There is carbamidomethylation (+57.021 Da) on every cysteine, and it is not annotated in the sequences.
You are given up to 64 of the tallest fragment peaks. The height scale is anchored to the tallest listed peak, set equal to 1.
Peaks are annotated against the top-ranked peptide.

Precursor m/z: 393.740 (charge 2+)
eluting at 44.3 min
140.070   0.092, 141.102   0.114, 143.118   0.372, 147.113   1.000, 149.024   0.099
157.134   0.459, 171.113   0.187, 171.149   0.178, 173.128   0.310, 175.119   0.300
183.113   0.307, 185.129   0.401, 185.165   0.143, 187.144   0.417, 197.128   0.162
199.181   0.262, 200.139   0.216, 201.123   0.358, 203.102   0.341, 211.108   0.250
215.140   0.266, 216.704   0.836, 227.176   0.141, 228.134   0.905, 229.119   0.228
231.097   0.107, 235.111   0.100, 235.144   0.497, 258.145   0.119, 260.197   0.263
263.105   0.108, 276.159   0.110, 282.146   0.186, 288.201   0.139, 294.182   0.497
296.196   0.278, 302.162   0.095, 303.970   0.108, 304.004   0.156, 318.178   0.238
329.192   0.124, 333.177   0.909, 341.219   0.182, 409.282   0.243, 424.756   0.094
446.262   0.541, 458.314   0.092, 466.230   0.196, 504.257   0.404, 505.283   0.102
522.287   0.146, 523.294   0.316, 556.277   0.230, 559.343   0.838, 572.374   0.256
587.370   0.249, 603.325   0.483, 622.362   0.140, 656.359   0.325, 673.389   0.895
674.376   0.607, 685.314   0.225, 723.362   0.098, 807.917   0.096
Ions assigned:
- y1 +K, 147.113
- y2 +E, 276.159
- y3 +G, 333.177
- y4 +I, 446.262
- y5 +L, 559.343
- y6 +N, 673.389
- b2 +LN, 228.134
- b3 +L, 341.219
- y2-18, 258.145
- y6-17, 656.359
- b2-17, 211.108
- b6-18, 622.362
- a2, 200.139
ID: LNLIGEK (65%) or INILGEK (35%)
These differ only by I and L, which have the same mass.
Measured neutral mass: 785.465 Da

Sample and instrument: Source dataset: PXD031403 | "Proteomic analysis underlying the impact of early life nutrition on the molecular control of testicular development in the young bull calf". The sample material stems from Bos taurus. Experimental condition: material: testes parenchyma. Proteins were proteolysed with trypsin. Setup: Q Exactive, HCD.